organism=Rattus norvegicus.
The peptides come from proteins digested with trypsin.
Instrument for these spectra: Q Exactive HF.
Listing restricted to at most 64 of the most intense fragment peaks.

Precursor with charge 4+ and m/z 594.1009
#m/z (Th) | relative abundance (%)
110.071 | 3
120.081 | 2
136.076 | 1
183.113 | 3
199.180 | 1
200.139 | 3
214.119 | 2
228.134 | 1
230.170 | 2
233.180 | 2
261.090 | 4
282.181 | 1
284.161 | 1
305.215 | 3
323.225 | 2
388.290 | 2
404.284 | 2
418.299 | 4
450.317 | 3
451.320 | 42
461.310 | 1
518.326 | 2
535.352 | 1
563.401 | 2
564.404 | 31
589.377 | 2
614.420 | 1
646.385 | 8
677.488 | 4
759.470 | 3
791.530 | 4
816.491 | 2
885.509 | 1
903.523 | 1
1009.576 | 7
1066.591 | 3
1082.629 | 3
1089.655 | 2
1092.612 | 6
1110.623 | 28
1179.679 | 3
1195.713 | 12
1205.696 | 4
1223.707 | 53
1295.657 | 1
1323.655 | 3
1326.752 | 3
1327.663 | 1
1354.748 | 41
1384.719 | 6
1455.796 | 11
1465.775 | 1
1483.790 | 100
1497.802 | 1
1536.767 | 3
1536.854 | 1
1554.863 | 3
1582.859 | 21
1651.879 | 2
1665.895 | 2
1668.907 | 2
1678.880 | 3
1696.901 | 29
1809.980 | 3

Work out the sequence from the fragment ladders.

Neutral mass 2372.374 Da (precursor m/z 594.1009, 4+).

y series read C-terminus first; origin at water plus a proton (19.018):
y1 451.320: +432.302 = K(+304.21)
y2 564.404: +113.084 = L/I
y3 677.488: +113.084 = L/I
y4 791.530: +114.042 = N
Mass difference, last y ion to MH+: 1581.85 = an open gap

Reading from the N-terminal end, the b series starts at a proton (1.007):
b2 589.377: +588.370 = a gap consistent with Q + R, after taking off the terminal +304.21
b ion 1009.576: +420.199 = an open gap
b ion 1110.623: +101.047 = T
b ion 1223.707: +113.084 = L/I
b ion 1354.748: +131.041 = M
b ion 1483.790: +129.042 = E
b ion 1582.859: +99.069 = V
b ion 1696.901: +114.042 = N
b ion 1809.980: +113.079 = L/I
Step from the final b ion to the whole peptide (MH+ - H2O): 545.39 = a gap consistent with K(+304.21) + L/I

These steps get as far as <588.370><420.199>TLMEVNLLK[+304.2071], leaving the gaps open. Leu and Ile weigh the same, so both are written L.

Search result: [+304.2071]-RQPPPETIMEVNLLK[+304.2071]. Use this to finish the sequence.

[+304.2071]-RQ accounts for the 588.370 gap (calc. 588.367).
PPPE accounts for the 420.199 gap (calc. 420.201).
Peptide mass: 2372.375 Da (calculated).

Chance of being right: 0.99
Marked peaks:
- 200.139: int. NL-CO
- 214.119: int. VN
- 228.134: int. NL
- 261.090: int. ME
- 305.215: intact tag
- 451.320: y1
- 564.404: y2
- 589.377: b2
- 677.488: y3
- 791.530: y4
- 1009.576: b6
- 1082.629: a7
- 1092.612: b7-H2O
- 1110.623: b7
- 1195.713: a8
- 1205.696: b8-H2O
- 1223.707: b8
- 1326.752: a9
- 1354.748: b9
- 1455.796: a10
- 1465.775: b10-H2O
- 1483.790: b10
- 1554.863: a11
- 1582.859: b11
- 1668.907: a12
- 1678.880: b12-H2O
- 1696.901: b12
- 1809.980: b13